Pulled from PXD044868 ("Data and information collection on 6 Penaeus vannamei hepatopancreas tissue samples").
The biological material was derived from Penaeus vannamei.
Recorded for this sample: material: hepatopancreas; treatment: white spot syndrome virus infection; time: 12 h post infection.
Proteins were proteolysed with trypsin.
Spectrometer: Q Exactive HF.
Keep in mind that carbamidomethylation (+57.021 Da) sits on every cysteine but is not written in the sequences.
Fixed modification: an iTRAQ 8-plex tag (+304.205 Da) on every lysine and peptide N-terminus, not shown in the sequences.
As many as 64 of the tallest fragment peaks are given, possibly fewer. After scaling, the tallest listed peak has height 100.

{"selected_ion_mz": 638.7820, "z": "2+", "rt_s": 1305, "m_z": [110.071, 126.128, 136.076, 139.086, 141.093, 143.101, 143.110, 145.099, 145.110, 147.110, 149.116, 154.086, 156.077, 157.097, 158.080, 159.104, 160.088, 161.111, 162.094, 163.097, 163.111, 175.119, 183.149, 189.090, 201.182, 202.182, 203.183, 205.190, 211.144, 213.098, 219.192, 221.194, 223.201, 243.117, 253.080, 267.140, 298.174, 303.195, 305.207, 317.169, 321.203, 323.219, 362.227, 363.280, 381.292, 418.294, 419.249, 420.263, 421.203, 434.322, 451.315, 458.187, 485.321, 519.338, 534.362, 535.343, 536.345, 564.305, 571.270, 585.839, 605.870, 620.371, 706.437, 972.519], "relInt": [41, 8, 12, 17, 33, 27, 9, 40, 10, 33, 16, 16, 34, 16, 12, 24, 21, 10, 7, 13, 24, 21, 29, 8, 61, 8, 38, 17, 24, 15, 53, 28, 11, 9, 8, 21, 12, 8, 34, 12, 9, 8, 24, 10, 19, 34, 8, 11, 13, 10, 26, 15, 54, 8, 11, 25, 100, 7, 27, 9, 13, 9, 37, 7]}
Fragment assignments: none
Suggested sequence: unknown
Neutral mass: 1275.549 Da